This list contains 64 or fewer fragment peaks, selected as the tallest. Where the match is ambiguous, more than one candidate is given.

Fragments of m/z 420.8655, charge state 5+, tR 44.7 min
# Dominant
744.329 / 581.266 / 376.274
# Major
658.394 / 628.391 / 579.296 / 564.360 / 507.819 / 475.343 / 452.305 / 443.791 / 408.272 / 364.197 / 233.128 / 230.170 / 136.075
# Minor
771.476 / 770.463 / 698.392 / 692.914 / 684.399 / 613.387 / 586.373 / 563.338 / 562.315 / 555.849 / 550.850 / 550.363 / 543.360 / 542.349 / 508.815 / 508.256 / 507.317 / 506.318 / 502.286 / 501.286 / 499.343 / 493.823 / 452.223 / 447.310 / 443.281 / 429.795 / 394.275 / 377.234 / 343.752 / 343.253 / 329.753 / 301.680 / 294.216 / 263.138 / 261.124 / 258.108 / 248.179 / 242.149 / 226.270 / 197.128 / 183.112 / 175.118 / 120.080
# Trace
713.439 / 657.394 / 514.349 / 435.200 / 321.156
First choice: [+229.1629]-K[+229.1629]VEAQLQELQVK[+229.1629] - 0.99
Calculated mass: 2099.2923 Da
Intensity explained: 32%
Backbone bonds with an ion: 10 of 11
Protein: Myosin-9 (MYH9, P35579)
Position in protein: 1249-1260
Species: Homo sapiens
Order not fixed by the main ion series: L9-Q10
Explained peaks: 230.17 [cleaved tag], 294.22 [b1^2], 343.75 [b2^2], 376.27 [y1], 408.27 [b3^2], 443.79 [b4^2], 475.34 [y2], 507.82 [b5^2], 555.85 [b6-NH3^2], 564.36 [b6^2], 586.37 [y3-NH3], 628.39 [b7^2], 684.40 [b8-NH3^2], 692.91 [b8^2]

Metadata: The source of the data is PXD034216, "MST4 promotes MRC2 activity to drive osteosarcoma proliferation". Species: Homo sapiens. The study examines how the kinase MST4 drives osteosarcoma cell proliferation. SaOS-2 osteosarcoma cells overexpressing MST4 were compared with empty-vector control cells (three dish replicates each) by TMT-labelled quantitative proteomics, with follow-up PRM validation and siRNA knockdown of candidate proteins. Experimental condition: strain: SaOS-2; material: osteosarcoma cells; tmt mix: MST4 overexpression and empty vector control, three replicates each. The enzyme used for digestion was trypsin. Measured on Orbitrap Fusion (HCD).